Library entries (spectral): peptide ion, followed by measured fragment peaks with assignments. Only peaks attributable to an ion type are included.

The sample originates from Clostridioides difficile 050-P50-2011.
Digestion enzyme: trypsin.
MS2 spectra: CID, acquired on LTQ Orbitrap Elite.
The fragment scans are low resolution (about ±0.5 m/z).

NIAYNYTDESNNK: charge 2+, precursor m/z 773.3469
1) [299.15]=255 (b3)
2) [576.20]=131 (b5)
3) [591.35]=303 (y5)
4) [659.77]=161 (y11^2+)
5) [716.44]=155 (y12^2+)
6) [721.48]=296 (b6-H2O)
7) [739.36]=402 (b6)
8) [764.20]=256 (precursor-H2O^2+)
9) [807.44]=516 (y7)
10) [808.42]=136 (y7 isotope)
11) [955.51]=135 (b8)
12) [970.49]=511 (y8)
13) [1084.54]=896 (y9)
14) [1085.42]=278 (y9 isotope)
15) [1247.53]=858 (y10)
16) [1248.56]=353 (y10 isotope)
17) [1301.50]=160 (y11-NH3)
18) [1302.56]=159 (y11-NH3 isotope)
19) [1318.61]=1000 (y11)
20) [1319.62]=653 (y11 isotope)
Probability: 0.99

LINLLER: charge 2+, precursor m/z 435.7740
1) [175.22]=25 (y1)
2) [199.15]=269 (a2)
3) [227.25]=191 (b2)
4) [304.23]=61 (y2)
5) [341.34]=105 (b3)
6) [417.31]=400 (y3)
7) [530.47]=111 (y4)
8) [531.30]=27 (y4 isotope)
9) [644.44]=1000 (y5)
10) [645.43]=306 (y5 isotope)
11) [696.54]=26 (b6)
12) [757.55]=49 (y6)
Probability: 0.98

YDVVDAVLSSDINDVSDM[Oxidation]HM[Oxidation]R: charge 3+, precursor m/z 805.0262
1) [279.07]=44 (b2)
2) [378.20]=73 (b3)
3) [449.28]=40 (a4)
4) [477.28]=43 (b4)
5) [663.39]=80 (b6)
6) [682.97]=118 (y11^2+)
7) [726.52]=329 (y12^2+)
8) [762.40]=153 (b7)
9) [763.44]=46 (b7 isotope)
10) [770.04]=765 (y13^2+)
11) [826.57]=736 (y14^2+)
12) [875.78]=416 (y15^2+)
13) [911.68]=310 (y16^2+)
14) [962.60]=59 (b9)
15) [969.25]=1000 (y17^2+)
16) [1018.77]=728 (y18^2+)
17) [1068.28]=362 (y19^2+)
Probability: 0.98